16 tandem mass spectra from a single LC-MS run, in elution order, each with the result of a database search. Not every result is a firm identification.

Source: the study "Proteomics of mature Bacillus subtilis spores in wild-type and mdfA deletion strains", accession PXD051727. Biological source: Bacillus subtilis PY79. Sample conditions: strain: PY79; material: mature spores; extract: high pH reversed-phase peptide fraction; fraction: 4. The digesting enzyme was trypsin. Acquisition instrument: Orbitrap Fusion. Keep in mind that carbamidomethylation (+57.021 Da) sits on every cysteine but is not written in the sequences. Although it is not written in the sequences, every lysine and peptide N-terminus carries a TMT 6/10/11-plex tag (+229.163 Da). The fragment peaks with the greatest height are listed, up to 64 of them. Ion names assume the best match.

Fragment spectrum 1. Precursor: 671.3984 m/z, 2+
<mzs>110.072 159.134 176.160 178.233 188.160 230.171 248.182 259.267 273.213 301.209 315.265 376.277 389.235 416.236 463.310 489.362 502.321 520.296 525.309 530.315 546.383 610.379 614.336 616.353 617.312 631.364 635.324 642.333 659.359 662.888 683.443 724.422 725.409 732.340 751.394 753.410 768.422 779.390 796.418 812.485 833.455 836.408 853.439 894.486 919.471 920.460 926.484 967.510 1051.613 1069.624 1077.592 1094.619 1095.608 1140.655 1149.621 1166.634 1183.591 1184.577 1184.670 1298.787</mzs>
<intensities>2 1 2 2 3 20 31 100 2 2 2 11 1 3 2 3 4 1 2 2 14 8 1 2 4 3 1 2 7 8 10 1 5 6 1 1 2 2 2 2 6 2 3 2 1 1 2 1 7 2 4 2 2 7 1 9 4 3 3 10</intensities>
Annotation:
376.277 → y1
546.383 → y3
683.443 → y4
301.209 → b1
416.236 → b2
659.359 → b5
796.418 → b6
273.213 → a1
631.364 → a5
768.422 → a6
662.888 → precursor-NH3(2+)
110.072 → imm. H
230.171 → cleaved tag
Interpretation: ADAATHIGK [55%]; ADAATHGIK [20%]

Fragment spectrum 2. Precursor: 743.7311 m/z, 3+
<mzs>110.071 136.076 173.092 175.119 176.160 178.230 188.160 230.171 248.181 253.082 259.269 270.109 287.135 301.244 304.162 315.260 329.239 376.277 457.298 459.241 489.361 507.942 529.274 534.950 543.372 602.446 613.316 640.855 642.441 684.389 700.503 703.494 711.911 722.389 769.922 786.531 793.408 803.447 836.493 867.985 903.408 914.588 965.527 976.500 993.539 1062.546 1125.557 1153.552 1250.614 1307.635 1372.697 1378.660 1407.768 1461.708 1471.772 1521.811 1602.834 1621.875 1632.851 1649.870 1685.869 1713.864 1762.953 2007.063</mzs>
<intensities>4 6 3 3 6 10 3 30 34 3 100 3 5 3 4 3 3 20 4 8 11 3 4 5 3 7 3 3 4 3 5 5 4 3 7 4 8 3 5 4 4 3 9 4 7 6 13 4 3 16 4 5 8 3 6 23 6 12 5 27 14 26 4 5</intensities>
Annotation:
376.277 → y1
489.361 → y2
602.446 → y3
703.494 → y4
993.539 → b6
1153.552 → b7
1250.614 → b8
1307.635 → b9
1378.660 → b10
786.531 → y5-CH4SO
914.588 → y7-CH4SO
684.389 → b4-NH3
976.500 → b6-NH3
1461.708 → b11-CH4SO
965.527 → a6
1125.557 → a7
136.076 → imm. Y
230.171 → cleaved tag
Interpretation: SREVYECPGAM[+15.9949]TLIK with an M+1 precursor [99%]

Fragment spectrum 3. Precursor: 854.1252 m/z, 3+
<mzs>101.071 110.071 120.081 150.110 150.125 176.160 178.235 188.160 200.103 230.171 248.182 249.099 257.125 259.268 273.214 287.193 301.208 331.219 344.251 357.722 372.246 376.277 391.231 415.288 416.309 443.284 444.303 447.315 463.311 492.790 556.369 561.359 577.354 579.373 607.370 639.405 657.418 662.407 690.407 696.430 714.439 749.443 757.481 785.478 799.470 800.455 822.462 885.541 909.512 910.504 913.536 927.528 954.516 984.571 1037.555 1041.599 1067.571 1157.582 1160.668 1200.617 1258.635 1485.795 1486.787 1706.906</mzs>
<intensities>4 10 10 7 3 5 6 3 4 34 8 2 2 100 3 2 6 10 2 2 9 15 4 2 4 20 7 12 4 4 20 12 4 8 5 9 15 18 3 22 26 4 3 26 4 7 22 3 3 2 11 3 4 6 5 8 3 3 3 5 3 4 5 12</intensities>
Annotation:
376.277 → y1
447.315 → y2
561.359 → y3
662.407 → y4
799.470 → y5
927.528 → y6
1157.582 → y8
1258.635 → y9
301.208 → b1
372.246 → b2
443.284 → b3
556.369 → b4
657.418 → b5
714.439 → b6
785.478 → b7
913.536 → b8
984.571 → b9
1041.599 → b10
391.231 → y5-H2O(2+)
909.512 → y6-H2O
910.504 → y6-NH3
639.405 → b5-H2O
696.430 → b6-H2O
273.214 → a1
344.251 → a2
415.288 → a3
757.481 → a7
885.541 → a8
200.103 → int(AQ)
257.125 → int(GAQ)
101.071 → imm. Q
110.071 → imm. H
120.081 → imm. F
230.171 → cleaved tag
Interpretation: AAALTGAQAGFLTN[+0.9840]DQHTNAK with an M+1 precursor [90%]

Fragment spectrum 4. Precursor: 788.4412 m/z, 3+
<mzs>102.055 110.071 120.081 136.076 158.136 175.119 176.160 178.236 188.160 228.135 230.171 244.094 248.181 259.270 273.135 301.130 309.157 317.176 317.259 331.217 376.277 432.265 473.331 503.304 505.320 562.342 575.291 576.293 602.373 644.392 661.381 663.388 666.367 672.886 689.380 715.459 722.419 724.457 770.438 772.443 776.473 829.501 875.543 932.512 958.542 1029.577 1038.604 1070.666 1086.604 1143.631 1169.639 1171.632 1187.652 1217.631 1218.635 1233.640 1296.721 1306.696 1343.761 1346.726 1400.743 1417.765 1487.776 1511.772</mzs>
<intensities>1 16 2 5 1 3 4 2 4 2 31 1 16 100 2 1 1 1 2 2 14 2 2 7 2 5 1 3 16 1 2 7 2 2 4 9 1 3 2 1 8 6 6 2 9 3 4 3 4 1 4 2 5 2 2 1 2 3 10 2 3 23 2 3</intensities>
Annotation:
376.277 → y1
505.320 → y2
562.342 → y3
663.388 → y4
776.473 → y5
875.543 → y6
1038.604 → y7
331.217 → b1
432.265 → b2
503.304 → b3
602.373 → b4
715.459 → b5
829.501 → b6
958.542 → b7
1029.577 → b8
1086.604 → b9
1187.652 → b10
1487.776 → b12
1169.639 → b10-H2O
1306.696 → b11-H2O
102.055 → imm. E
110.071 → imm. H
136.076 → imm. Y
230.171 → cleaved tag
Interpretation: TTAVLNEAGTHYVLTGEK with an M+1 precursor [99%]

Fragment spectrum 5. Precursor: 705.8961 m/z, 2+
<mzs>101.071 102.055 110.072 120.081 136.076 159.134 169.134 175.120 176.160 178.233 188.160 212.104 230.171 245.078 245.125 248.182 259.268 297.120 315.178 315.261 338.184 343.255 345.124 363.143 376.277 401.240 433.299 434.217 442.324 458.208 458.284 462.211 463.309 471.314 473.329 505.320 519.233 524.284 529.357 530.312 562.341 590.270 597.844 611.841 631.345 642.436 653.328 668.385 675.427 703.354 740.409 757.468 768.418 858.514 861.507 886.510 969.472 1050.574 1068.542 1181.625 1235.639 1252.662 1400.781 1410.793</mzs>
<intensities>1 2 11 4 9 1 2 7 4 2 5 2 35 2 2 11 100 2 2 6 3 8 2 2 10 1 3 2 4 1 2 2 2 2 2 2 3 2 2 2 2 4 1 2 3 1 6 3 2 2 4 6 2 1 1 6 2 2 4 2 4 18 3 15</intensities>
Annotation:
175.120 → y1
524.284 → y4
653.328 → y5
343.255 → b1
442.324 → b2
529.357 → b3
642.436 → b4
757.468 → b5
886.510 → b6
245.125 → y2-NH3
315.261 → a1
858.514 → a6
102.055 → imm. E
136.076 → imm. Y
230.171 → cleaved tag
Interpretation: LVSLDEYVSR with an M+1 precursor [99%]

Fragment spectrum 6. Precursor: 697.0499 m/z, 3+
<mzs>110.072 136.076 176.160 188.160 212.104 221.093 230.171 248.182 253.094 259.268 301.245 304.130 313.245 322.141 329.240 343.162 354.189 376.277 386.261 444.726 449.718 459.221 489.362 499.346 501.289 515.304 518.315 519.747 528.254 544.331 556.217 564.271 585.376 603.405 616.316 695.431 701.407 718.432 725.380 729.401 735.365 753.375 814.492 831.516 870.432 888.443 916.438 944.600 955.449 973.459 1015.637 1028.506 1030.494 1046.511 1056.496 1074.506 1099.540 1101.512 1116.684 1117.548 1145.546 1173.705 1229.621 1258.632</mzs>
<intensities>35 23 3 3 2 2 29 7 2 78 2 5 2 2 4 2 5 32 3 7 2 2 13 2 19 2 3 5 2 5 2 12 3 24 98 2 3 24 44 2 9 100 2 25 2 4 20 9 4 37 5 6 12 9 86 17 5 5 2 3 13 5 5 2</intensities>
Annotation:
376.277 → y1
489.362 → y2
603.405 → y3
718.432 → y4
831.516 → y5
944.600 → y6
1015.637 → y7
1116.684 → y8
1173.705 → y9
329.240 → b1
386.261 → b2
501.289 → b3
616.316 → b4
753.375 → b5
916.438 → b6
973.459 → b7
1074.506 → b8
1145.546 → b9
1258.632 → b10
701.407 → y4-NH3
814.492 → y5-NH3
735.365 → b5-H2O
449.718 → b6-H2O(2+)
955.449 → b7-H2O
1056.496 → b8-H2O
564.271 → b9-H2O(2+)
301.245 → a1
725.380 → a5
888.443 → a6
1046.511 → a8
1117.548 → a9
221.093 → int(YG)
253.094 → int(DH)
304.130 → int(YGT-H2O)
322.141 → int(YGT)
343.162 → int(LN[+0.9840]N)
110.072 → imm. H
136.076 → imm. Y
230.171 → cleaved tag
Interpretation: VGDDHYGTAILN[+0.9840]NLK [95%]

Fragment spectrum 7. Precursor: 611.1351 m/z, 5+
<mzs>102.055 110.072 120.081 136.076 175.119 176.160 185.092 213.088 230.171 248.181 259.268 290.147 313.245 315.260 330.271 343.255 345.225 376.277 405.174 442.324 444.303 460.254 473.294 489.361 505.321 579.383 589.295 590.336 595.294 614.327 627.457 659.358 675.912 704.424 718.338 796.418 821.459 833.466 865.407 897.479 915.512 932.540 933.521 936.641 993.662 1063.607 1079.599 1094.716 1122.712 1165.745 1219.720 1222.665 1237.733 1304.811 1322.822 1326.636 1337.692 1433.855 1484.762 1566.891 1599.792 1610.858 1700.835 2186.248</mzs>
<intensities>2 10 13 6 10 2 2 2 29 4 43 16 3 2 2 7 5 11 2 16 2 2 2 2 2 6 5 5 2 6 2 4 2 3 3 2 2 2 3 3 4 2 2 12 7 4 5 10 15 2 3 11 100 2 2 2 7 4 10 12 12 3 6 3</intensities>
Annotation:
175.119 → y1
290.147 → y2
405.174 → y3
589.295 → y5
718.338 → y6
865.407 → y7
1222.665 → y8
1337.692 → y9
1484.762 → y10
1599.792 → y11
1700.835 → y12
343.255 → b1
442.324 → b2
579.383 → b3
936.641 → b4
993.662 → b5
1122.712 → b6
1237.733 → b7
675.912 → b8(2+)
1566.891 → b10
2186.248 → b13
821.459 → b15(3+)
1219.720 → b7-H2O
1433.855 → b9-H2O
315.260 → a1
1094.716 → a6
473.294 → int(DK)
659.358 → int(KGED)
102.055 → imm. E
110.072 → imm. H
120.081 → imm. F
230.171 → cleaved tag
Interpretation: LVHKGEDLTDFDKFEALDDR with an M+1 precursor [99%]

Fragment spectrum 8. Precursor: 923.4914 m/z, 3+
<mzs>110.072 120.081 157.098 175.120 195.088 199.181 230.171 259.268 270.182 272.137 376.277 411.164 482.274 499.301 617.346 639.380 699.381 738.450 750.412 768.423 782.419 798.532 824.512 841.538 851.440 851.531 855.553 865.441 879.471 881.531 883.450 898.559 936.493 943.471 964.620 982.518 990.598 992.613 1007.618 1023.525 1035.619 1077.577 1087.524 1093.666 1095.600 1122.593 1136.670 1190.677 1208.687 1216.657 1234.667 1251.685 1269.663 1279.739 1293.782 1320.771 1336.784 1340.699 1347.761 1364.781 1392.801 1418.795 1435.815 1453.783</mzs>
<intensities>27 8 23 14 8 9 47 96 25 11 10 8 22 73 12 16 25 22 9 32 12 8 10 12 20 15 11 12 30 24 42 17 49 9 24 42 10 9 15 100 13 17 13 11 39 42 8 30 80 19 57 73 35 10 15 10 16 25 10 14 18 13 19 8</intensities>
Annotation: no ion series assigned
Interpretation: no reliable match

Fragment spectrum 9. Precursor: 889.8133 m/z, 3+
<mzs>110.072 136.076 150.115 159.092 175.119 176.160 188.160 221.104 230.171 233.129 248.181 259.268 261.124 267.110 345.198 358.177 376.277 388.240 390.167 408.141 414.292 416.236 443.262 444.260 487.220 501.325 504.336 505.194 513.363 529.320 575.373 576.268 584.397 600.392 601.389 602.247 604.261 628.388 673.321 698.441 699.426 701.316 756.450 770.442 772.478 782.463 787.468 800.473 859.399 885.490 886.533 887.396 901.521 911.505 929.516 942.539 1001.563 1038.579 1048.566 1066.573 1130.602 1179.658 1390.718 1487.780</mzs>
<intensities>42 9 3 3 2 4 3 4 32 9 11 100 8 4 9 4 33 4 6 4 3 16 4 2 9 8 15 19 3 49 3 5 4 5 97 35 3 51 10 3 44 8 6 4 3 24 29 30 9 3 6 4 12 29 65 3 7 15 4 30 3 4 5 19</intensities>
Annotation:
376.277 → y1
504.336 → y2
601.389 → y3
787.468 → y4
886.533 → y5
1001.563 → y6
1130.602 → y7
1390.718 → y9
1487.780 → y10
345.198 → b1
416.236 → b2
529.320 → b3
628.388 → b4
699.426 → b5
800.473 → b6
929.516 → b7
1066.573 → b8
1179.658 → b9
770.442 → y4-NH3
782.463 → b6-H2O
911.505 → b7-H2O
1048.566 → b8-H2O
388.240 → a2
501.325 → a3
600.392 → a4
772.478 → a6
901.521 → a7
1038.579 → a8
233.129 → int(PY-CO)
261.124 → int(PY)
267.110 → int(EH)
358.177 → int(PPY)
390.167 → int(PYE)
408.141 → int(YED)
487.220 → int(PPYE)
505.194 → int(PYED)
602.247 → int(PPYED)
604.261 → int(PYEDV)
701.316 → int(PPYEDV)
110.072 → imm. H
136.076 → imm. Y
159.092 → imm. W
230.171 → cleaved tag
Interpretation: DALVATEHLPPYEDVWPQK with an M+1 precursor [99%]

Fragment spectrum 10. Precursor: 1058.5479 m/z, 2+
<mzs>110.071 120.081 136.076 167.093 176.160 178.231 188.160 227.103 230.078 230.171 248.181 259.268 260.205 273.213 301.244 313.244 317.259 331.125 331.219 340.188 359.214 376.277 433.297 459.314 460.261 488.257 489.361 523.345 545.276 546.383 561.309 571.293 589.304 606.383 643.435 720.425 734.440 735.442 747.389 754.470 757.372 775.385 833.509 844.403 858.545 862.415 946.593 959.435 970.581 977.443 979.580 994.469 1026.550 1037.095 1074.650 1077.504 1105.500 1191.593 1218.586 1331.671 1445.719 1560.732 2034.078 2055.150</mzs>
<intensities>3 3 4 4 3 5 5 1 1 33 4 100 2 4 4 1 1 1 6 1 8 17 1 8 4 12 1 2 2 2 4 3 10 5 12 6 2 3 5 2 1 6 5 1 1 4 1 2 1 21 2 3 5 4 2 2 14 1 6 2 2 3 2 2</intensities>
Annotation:
376.277 → y1
359.214 → b1
488.257 → b2
589.304 → b3
775.385 → b4
862.415 → b5
977.443 → b6
1105.500 → b7
1218.586 → b8
1331.671 → b9
1445.719 → b10
459.314 → y2-CH4SO
606.383 → y3-CH4SO
720.425 → y4-CH4SO
833.509 → y5-CH4SO
946.593 → y6-CH4SO
1074.650 → y7-CH4SO
571.293 → b3-H2O
757.372 → b4-H2O
844.403 → b5-H2O
959.435 → b6-H2O
331.219 → a1
460.261 → a2
561.309 → a3
747.389 → a4
1077.504 → a7
331.125 → int(SDQ)
120.081 → imm. F
230.171 → cleaved tag
Interpretation: EETWSDQILNFM[+15.9949]K with an M+1 precursor [99%]

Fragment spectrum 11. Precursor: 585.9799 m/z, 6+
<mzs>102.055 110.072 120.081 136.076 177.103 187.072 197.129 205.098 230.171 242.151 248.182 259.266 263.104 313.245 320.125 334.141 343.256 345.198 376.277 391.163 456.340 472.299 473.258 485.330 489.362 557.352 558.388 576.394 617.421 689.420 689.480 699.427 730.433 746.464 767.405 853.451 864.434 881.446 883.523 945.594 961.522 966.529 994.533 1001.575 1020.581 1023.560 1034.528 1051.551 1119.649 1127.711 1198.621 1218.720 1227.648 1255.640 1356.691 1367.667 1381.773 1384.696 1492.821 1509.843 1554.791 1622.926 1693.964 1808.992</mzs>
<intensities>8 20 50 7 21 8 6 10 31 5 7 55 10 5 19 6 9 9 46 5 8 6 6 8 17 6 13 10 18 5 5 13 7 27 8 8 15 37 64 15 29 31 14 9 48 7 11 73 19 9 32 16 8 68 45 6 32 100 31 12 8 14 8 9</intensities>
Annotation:
376.277 → y1
489.362 → y2
617.421 → y3
746.464 → y4
883.523 → y5
1020.581 → y6
1119.649 → y7
1218.720 → y8
1381.773 → y9
1509.843 → y10
1622.926 → y11
1693.964 → y12
1808.992 → y13
345.198 → b1
767.405 → b4
881.446 → b5
994.533 → b6
1051.551 → b7
1198.621 → b8
1255.640 → b9
1384.696 → b10
1554.791 → b12
1492.821 → y10-NH3
242.151 → b2-H2O(2+)
1034.528 → b7-NH3
1367.667 → b10-NH3
853.451 → a5
966.529 → a6
1023.560 → a7
1227.648 → a9
1356.691 → a10
177.103 → int(GF-CO)
187.072 → int(GE)
205.098 → int(GF)
263.104 → int(FD)
320.125 → int(GFD)
334.141 → int(FGE)
391.163 → int(GFGE)
102.055 → imm. E
110.072 → imm. H
120.081 → imm. F
136.076 → imm. Y
230.171 → cleaved tag
Interpretation: DRHENIGFGEIGFDALQYVVHHEQLK with an M+1 precursor [99%]

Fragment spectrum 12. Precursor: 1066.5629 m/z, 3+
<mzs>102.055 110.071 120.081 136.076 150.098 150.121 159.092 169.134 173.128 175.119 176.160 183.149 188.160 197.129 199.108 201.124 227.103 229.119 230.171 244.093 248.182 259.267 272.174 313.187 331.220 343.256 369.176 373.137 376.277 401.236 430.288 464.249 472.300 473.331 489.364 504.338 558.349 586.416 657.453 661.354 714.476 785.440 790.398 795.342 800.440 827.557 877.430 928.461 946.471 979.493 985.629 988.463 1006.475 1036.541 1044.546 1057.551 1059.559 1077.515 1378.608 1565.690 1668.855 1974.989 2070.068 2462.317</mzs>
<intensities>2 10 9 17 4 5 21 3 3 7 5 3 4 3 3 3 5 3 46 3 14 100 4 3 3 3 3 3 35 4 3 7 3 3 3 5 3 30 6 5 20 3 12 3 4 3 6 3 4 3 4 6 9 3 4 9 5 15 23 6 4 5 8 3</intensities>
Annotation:
376.277 → y1
489.364 → y2
586.416 → y3
657.453 → y4
714.476 → y5
827.557 → y6
985.629 → y8
401.236 → b2
661.354 → b4
790.398 → b5
877.430 → b6
1006.475 → b7
1077.515 → b8
1378.608 → b11
988.463 → b7-H2O
373.137 → int(AEGD)
102.055 → imm. E
136.076 → imm. Y
159.092 → imm. W
230.171 → cleaved tag
Interpretation: GNPYESEAEGDWIAVSLYGTIGAPIK with an M+2 precursor [99%]

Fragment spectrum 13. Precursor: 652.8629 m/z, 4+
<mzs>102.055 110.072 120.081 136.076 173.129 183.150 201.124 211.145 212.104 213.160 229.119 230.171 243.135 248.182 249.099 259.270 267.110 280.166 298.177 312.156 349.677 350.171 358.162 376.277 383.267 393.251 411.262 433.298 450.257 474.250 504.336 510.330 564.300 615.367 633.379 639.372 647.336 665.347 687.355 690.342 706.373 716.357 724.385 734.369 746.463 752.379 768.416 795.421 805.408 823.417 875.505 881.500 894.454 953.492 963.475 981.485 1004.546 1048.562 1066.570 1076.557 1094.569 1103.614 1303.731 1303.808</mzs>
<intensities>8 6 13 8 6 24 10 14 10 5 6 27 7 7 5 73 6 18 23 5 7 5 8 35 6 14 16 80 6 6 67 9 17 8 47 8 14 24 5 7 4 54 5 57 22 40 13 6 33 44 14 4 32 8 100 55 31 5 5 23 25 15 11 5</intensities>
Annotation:
376.277 → y1
433.298 → y2
504.336 → y3
633.379 → y4
746.463 → y5
875.505 → y6
1004.546 → y7
1103.614 → y8
1303.731 → y10
450.257 → b2
564.300 → b3
665.347 → b4
752.379 → b5
823.417 → b6
894.454 → b7
981.485 → b8
1094.569 → b9
615.367 → y4-H2O
647.336 → b4-H2O
734.369 → b5-H2O
805.408 → b6-H2O
963.475 → b8-H2O
1076.557 → b9-H2O
724.385 → a5
795.421 → a6
953.492 → a8
1066.570 → a9
173.129 → int(SI-CO)
183.150 → int(IP-CO)
201.124 → int(SI)
211.145 → int(IP)
213.160 → int(LV)
229.119 → int(VE)
243.135 → int(EL)
280.166 → int(SIP-H2O)
298.177 → int(SIP)
358.162 → int(VEE)
411.262 → int(SIPI)
510.330 → int(PISLV)
639.372 → int(PISLVE)
102.055 → imm. E
136.076 → imm. Y
230.171 → cleaved tag
Interpretation: YGNTSAASIPISLVEELEAGK with an M+1 precursor [99%]

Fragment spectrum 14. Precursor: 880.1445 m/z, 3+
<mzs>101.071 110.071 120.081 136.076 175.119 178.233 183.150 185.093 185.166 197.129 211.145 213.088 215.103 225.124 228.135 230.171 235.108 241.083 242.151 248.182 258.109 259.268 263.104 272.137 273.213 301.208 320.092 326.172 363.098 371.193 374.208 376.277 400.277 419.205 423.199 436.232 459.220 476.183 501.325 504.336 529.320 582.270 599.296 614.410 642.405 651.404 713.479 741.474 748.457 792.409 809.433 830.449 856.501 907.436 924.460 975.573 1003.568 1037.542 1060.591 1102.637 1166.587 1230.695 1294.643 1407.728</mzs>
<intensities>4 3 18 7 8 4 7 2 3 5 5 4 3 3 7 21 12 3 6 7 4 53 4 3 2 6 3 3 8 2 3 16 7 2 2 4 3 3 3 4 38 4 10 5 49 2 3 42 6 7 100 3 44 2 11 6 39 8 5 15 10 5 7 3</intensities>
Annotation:
175.119 → y1
436.232 → y3
599.296 → y4
809.433 → y6
924.460 → y7
1037.542 → y8
1166.587 → y9
1294.643 → y10
1407.728 → y11
301.208 → b1
400.277 → b2
529.320 → b3
642.405 → b4
741.474 → b5
856.501 → b6
1003.568 → b7
1102.637 → b8
1230.695 → b9
272.137 → y2-NH3
419.205 → y3-NH3
582.270 → y4-NH3
792.409 → y6-NH3
907.436 → y7-NH3
273.213 → a1
501.325 → a3
614.410 → a4
713.479 → a5
975.573 → a7
183.150 → int(PI-CO)
185.093 → int(DP-CO)
211.145 → int(PI)
213.088 → int(DP)
215.103 → int(VD)
228.135 → int(VQ)
235.108 → int(DF-CO)
242.151 → int(QL)
258.109 → int(QE)
263.104 → int(DF)
326.172 → int(IDP)
371.193 → int(LQE)
374.208 → int(PIY)
101.071 → imm. Q
120.081 → imm. F
136.076 → imm. Y
230.171 → cleaved tag
Interpretation: AVEIVDFVQLQEIDPIYFNR with an M+1 precursor [99%]

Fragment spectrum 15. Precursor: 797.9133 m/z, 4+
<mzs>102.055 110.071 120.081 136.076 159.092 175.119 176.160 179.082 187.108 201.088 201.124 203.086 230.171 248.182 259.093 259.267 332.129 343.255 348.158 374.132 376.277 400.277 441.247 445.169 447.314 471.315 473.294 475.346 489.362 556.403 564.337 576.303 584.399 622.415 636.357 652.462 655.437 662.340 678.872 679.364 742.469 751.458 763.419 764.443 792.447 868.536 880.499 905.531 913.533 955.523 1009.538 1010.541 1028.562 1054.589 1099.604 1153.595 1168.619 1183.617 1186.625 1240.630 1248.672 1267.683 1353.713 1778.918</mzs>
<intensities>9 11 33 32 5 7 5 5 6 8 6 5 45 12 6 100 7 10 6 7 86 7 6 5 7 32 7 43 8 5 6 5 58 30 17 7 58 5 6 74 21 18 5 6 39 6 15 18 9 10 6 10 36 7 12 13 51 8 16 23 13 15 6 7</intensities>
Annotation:
376.277 → y1
475.346 → y2
622.415 → y3
751.458 → y4
880.499 → y5
1009.538 → y6
1153.595 → y8
1240.630 → y9
1353.713 → y10
400.277 → b2
471.315 → b3
584.399 → b4
655.437 → b5
742.469 → b6
913.533 → b8
1028.562 → b9
1099.604 → b10
1186.625 → b11
1010.541 → b9-H2O
1168.619 → b11-H2O
1267.683 → b12-H2O
556.403 → a4
187.108 → int(SV)
201.088 → int(AE)
201.124 → int(IS)
203.086 → int(AM)
259.093 → int(EE)
332.129 → int(MAE)
348.158 → int(AEF)
374.132 → int(SGND)
102.055 → imm. E
120.081 → imm. F
230.171 → cleaved tag
Interpretation: GIAIASGNDASVAMAEFISGSEEEFVK with an M+1 precursor [99%]

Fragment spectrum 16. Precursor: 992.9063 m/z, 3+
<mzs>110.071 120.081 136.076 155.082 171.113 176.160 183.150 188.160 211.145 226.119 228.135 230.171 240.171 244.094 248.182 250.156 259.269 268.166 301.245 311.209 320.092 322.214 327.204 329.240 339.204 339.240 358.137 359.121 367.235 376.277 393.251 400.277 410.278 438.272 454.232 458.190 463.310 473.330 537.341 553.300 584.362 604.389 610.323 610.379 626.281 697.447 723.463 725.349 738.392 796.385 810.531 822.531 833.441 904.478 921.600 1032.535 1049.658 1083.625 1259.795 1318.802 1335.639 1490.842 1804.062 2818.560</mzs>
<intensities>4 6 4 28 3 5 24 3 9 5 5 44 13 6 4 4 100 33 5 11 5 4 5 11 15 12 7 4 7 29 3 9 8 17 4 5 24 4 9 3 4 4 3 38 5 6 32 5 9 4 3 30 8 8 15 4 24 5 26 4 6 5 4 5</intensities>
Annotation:
376.277 → y1
604.389 → y3
1318.802 → y7
1490.842 → y9
329.240 → b1
400.277 → b2
584.362 → b4
697.447 → b5
810.531 → b6
1083.625 → b9
301.245 → a1
120.081 → imm. F
230.171 → cleaved tag
Interpretation: VAPSILSADFAALGN[+0.9840]EIKDVEK with an M+1 precursor [75%]; VAPSILSADFAALGNEIKDVEK with an M+2 precursor [15%]